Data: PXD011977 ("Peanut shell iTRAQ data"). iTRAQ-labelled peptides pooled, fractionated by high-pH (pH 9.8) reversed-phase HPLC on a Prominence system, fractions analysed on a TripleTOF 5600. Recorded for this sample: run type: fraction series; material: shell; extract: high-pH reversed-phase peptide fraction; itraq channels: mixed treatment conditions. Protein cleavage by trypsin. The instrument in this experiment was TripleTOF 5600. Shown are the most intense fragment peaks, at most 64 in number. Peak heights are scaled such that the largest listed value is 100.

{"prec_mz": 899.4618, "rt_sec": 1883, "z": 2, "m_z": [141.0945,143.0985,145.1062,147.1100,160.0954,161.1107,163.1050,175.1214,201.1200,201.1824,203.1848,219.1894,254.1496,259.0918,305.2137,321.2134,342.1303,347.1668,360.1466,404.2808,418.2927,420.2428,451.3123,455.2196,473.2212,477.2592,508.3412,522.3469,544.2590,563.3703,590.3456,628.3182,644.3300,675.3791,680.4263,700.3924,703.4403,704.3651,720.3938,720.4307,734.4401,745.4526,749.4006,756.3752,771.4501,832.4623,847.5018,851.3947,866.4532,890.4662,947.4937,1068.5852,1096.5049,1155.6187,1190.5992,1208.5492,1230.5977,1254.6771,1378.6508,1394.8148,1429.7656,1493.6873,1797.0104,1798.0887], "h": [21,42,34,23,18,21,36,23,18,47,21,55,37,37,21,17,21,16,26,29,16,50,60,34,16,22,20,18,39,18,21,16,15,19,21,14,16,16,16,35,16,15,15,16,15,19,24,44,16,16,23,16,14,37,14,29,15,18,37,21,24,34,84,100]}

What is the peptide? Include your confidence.
[iTRAQ8plex]-DGILEDFATQGGDR, confident

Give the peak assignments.
m/z 175.1214: y1
m/z 305.2137: cleaved tag
m/z 347.1668: y3
m/z 420.2428: b1
m/z 477.2592: b2
m/z 590.3456: b3
m/z 703.4403: b4
m/z 832.4623: b5
m/z 851.3947: y8
m/z 947.4937: b6
m/z 1208.5492: y11
m/z 1378.6508: y13

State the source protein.
Tubulin gamma chain (Ahy_A03g014776, A0A445A3R0), residues 34 to 47 (other genes whose proteins hold it: 2).

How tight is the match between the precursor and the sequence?
Calc. m/z 899.4497, error +13.5 ppm.